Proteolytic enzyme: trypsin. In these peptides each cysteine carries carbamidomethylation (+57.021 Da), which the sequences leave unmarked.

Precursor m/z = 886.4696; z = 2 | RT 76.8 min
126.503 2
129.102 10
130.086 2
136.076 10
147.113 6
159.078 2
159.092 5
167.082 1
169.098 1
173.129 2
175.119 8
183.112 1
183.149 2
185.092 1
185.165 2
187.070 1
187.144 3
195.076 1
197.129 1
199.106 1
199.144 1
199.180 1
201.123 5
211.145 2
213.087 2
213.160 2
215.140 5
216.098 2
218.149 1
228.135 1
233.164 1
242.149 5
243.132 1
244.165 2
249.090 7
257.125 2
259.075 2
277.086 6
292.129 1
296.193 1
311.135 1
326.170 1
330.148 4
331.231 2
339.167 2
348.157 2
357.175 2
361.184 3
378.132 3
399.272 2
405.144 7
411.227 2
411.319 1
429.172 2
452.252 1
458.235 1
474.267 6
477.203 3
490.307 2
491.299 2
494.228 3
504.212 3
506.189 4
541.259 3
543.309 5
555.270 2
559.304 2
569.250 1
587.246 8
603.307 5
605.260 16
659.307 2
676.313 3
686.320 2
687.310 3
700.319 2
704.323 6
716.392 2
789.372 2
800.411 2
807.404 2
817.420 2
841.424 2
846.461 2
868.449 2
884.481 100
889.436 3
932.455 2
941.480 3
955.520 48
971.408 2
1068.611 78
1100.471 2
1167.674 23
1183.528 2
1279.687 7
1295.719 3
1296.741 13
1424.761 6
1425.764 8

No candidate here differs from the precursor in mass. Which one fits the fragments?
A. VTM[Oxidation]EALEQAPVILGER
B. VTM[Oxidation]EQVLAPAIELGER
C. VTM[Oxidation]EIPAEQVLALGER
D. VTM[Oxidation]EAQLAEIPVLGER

Which one? B, VTM[Oxidation]EQVLAPAIELGER. Matched b and y ion counts: 8 for A, 17 for B, 9 for C and 9 for D.

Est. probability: 0.99
Explained peaks: 175.12: y1, 361.18: y3, 474.27: y4, 603.31: y5, 716.39: y6, 884.48: y8, 955.52: y9, 1068.61: y10, 1167.67: y11, 1295.72: y12, 1424.76: y13, 201.12: b2, 348.16: b3, 477.20: b4, 605.26: b5, 704.32: b6, 817.42: b7, 183.11: b2-H2O, 330.15: b3-H2O, 541.26: b5-CH4SO, 587.25: b5-H2O, 686.32: b6-H2O, 687.31: b6-NH3, 173.13: a2, 159.08: int. GE-CO, 169.10: int. AP, 185.17: int. VL-CO, 187.07: int. GE, 213.16: int. VL, 215.14: int. IE-CO, 228.14: int. QV, 243.13: int. IE, 249.09: int. TM[Oxidation], 259.08: int. M[Oxidation]E-H2O, 277.09: int. M[Oxidation]E, 339.17: int. EQV-H2O, 357.18: int. EQV, 378.13: int. TM[Oxidation]E, 405.14: int. M[Oxidation]EQ, 411.23: int. PAIE, 504.21: int. M[Oxidation]EQV, 506.19: int. TM[Oxidation]EQ, 1425.76: y13 isotope